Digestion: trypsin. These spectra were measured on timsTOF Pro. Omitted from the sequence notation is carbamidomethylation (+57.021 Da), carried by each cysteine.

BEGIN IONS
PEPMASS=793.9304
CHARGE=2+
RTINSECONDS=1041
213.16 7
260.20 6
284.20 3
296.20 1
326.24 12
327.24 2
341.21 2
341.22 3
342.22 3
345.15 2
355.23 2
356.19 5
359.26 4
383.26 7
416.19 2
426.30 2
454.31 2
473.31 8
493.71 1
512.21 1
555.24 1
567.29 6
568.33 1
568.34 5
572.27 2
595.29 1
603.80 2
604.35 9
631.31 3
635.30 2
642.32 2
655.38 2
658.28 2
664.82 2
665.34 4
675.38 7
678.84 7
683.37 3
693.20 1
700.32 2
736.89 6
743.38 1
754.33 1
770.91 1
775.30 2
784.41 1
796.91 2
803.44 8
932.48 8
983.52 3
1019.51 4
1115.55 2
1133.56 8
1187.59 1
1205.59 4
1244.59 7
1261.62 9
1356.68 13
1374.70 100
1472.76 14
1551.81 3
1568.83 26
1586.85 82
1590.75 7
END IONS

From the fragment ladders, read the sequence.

Precursor m/z 793.9304, charge 2+, neutral mass 1585.846 Da.

y ions: C-terminus first, starting mass water plus a proton (19.018):
y2 260.20: +241.18 = a gap, perhaps K + L/I
y3 359.26: +99.06 = V
y4 473.31: +114.05 = N
y5 604.35: +131.04 = M
y6 675.38: +71.03 = A
y7 803.44: +128.06 = Q
y8 932.48: +129.04 = E
y9 1019.51: +87.03 = S
y10 1133.56: +114.05 = N
y ion 1261.62: +128.06 = a gap, perhaps Q, or A + G
y ion 1374.70: +113.08 = L/I
From the final y ion to the full peptide (MH+): 212.15 = a gap, perhaps L/I + V

b series (read from the N-terminus; start 1.007, a proton):
b2 213.16: +212.15 = a gap, perhaps L/I + V
b3 326.24: +113.08 = L/I
b4 383.26: +57.02 = G
b5 454.31: +71.05 = A
b6 568.34: +114.03 = N
b7 655.38: +87.04 = S
b8 784.41: +129.03 = E
b10 983.52: +199.11 = a gap, perhaps A + Q

That gives [gap 212.15]LGANSEQAMNV[gap 241.18]; these steps do not settle the rest. Any L could be I.

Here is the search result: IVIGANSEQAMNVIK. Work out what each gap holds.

The gap of 212.15 is IV, calculated 212.152.
The gap of 241.18 is IK, calculated 241.179.
Whole peptide: calculated 1585.850 Da, measured 1585.846.

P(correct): 99%
Annotated peaks: 213.16 is b2; 260.20 is y2; 326.24 is b3; 356.19 is internal IGAN; 359.26 is y3; 383.26 is b4; 454.31 is b5; 473.31 is y4; 567.29 is y10²⁺; 568.34 is b6; 604.35 is y5; 631.31 is y12²⁺; 655.38 is b7; 675.38 is y6; 678.84 is y13-H2O²⁺; 784.41 is b8; 803.44 is y7; 932.48 is y8; 983.52 is b10; 1019.51 is y9; 1115.55 is y10-H2O; 1133.56 is y10; 1187.59 is y11-NH3; 1244.59 is y12-NH3; 1261.62 is y12; 1356.68 is y13-H2O; 1374.70 is y13; 1586.85 is prec